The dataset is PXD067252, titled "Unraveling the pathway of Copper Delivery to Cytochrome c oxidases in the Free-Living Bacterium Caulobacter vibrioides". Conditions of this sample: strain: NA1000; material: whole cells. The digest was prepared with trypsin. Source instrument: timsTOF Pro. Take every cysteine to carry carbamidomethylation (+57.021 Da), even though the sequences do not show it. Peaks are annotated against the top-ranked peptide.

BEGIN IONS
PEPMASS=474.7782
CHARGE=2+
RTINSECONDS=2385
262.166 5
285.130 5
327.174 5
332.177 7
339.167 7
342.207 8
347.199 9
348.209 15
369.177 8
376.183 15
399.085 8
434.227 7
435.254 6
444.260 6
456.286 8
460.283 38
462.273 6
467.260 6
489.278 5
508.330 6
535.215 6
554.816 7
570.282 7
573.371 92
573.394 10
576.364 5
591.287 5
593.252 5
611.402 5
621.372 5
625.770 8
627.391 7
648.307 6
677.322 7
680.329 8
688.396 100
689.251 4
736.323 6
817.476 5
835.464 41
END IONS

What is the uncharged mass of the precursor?
947.542 Da, i.e. (m/z − 1.00728) × 2.

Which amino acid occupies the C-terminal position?
Arginine, symbol R.

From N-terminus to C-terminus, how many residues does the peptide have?
It contains 8 residues.

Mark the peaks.
y6	688.40
y5	573.37
y7	835.46
y4	460.28
b3	376.18
y3	347.20
b4	489.28

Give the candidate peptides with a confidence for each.
IFDLLATR (prob. 0.99)

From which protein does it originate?
NagC-family transcriptional regulator (CCNA_01870, A0A0H3C8D7), residues 138 to 145.

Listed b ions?
b3 and b4.

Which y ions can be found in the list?
y3, y4, y5, y6 and y7.